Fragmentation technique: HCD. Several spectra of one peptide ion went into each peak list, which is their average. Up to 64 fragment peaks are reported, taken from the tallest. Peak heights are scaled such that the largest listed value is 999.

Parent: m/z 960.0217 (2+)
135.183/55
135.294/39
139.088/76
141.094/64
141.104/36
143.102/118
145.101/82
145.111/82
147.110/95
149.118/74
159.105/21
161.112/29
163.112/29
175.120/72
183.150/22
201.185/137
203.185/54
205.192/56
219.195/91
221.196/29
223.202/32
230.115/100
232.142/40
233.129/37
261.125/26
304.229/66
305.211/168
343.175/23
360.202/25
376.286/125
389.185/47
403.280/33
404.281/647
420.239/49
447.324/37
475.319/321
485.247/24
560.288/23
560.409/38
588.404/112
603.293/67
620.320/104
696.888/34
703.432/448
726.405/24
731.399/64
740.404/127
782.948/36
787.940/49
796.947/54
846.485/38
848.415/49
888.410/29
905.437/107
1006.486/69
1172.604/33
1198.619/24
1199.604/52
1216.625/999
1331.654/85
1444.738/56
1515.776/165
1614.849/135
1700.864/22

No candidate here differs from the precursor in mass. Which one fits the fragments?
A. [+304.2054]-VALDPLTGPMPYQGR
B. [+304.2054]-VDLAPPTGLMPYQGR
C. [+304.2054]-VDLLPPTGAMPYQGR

[+304.2054]-VALDPLTGPMPYQGR (A). Compare the matched b and y ions: 16 for A, 9 for B and 6 for C.

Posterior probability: 99%
What each peak is: 1216.625 y11 | 404.281 b1 | 703.432 b4 | 475.319 b2 | 305.211 intact tag | 1515.776 y14 | 376.286 a1 | 588.404 b3 | 905.437 y8 | 620.320 y5 | 1331.654 y12 | 175.120 y1 | 1006.486 y9 | 603.293 y5-NH3 | 1444.738 y13 | 1199.604 y11-NH3 | 848.415 y7 | 389.185 internal-PYQ | 232.142 y2 | 560.409 a3 | 233.129 internal-PY-CO | 447.324 a2 | 888.410 y8-NH3 | 261.125 internal-PY | 360.202 y3 | 1198.619 y11-H2O | 560.288 y10^2 | 343.175 y3-NH3